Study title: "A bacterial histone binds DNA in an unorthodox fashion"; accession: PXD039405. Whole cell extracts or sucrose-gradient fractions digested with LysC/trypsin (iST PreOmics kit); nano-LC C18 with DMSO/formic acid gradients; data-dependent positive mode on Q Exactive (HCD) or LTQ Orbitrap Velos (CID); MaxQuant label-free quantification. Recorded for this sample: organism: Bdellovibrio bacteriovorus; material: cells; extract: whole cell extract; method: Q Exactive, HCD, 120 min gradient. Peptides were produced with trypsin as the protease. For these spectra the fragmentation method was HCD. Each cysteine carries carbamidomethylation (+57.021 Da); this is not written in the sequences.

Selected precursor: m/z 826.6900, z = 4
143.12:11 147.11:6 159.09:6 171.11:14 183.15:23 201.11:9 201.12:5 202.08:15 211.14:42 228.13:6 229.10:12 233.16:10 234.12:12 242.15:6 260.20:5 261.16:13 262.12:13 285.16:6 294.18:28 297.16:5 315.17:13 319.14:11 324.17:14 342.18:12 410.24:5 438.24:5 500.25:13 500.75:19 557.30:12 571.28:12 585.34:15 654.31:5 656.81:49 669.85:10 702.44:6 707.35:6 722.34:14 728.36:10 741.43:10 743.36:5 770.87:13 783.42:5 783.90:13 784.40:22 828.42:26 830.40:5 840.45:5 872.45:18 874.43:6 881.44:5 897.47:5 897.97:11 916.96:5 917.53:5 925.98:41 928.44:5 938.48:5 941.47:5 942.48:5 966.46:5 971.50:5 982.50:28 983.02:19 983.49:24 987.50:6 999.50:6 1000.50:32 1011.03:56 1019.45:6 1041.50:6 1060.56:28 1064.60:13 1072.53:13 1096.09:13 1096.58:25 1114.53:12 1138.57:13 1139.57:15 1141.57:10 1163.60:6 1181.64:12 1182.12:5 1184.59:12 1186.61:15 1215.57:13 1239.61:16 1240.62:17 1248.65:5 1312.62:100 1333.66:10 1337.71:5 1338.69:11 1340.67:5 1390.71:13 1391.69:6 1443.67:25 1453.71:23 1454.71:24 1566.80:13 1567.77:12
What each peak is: 147.11 -> y1; 202.08 -> b2; 228.13 -> internal-AVG; 242.15 -> internal-GLA; 260.20 -> y2; 285.16 -> internal-LGN; 297.16 -> b3-H2O; 315.17 -> b3; 500.25 -> b5; 571.28 -> b6; 585.34 -> y5; 654.31 -> b7-H2O; 669.85 -> y12^2; 741.43 -> y7; 743.36 -> b8; 783.90 -> y14^2; 784.40 -> y14^2 iso1; 830.40 -> b9; 840.45 -> y15^2; 872.45 -> y8; 897.47 -> y16^2; 916.96 -> y17-H2O^2; 925.98 -> y17^2; 982.50 -> y18^2; 983.49 -> b11-NH3; 1000.50 -> b11; 1011.03 -> y19^2; 1060.56 -> y20^2; 1096.09 -> y21^2; 1096.58 -> b12-NH3; 1138.57 -> y10; 1139.57 -> y10 iso1; 1239.61 -> y11; 1240.62 -> y11 iso1; 1338.69 -> y12; 1453.71 -> y13; 1454.71 -> y13 iso1; 1566.80 -> y14
Peptide call: NSLNAATASLGLAVGLGNIIDVTHEMGVTSHLK (0.99)
Molecular formula: C142H239N41O47S; Cleavages seen: 24 of 32; Protein match: Penicillin-binding protein 1B (mrcB, Q6MI27); Location: 561-593; Measured neutral mass: 3302.731 Da; Stretches of unproven order: N1-S2, N4-A5, T7-A8, L10-G11, H24-E25, G27-V28, T29-H31